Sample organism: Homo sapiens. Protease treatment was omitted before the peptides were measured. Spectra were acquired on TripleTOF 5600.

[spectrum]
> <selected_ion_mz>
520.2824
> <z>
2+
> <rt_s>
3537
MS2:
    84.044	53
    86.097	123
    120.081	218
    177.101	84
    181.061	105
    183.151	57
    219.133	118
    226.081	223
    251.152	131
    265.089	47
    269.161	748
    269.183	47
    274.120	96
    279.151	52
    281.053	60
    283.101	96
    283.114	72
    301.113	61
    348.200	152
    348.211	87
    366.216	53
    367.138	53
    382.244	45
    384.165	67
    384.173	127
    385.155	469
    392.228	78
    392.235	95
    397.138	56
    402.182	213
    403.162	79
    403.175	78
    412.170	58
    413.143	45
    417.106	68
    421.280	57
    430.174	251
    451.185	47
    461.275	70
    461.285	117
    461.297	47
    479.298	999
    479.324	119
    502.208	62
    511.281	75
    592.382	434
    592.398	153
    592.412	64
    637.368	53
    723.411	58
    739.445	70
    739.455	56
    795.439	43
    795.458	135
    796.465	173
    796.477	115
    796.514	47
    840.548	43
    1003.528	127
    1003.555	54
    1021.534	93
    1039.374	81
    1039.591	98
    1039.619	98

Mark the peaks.
  84.044 imm E-H2O
  86.097 imm L/I
  120.081 imm F
  226.081 b2-H2O
  251.152 y2-H2O
  269.161 y2
  283.101 b3-H2O
  301.113 b3
  382.244 y3
  430.174 b4-H2O
  461.285 y4-H2O
  479.298 y4
  511.281 prec-H2O^2+
  592.382 y5
  739.455 y6
  796.477 y7

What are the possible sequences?
ENGFLPIHL
How sure: near certain

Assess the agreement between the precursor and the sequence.
Expected m/z 520.2822; deviation +0.4 ppm.

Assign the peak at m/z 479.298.
Identity of m/z 479.298: y4 - the last 4 residues (PIHL), charge 1+.

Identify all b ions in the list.
b3.

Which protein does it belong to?
Sodium/potassium-transporting ATPase subunit alpha-1 (ATP1A1, P05023), residues 875 to 883.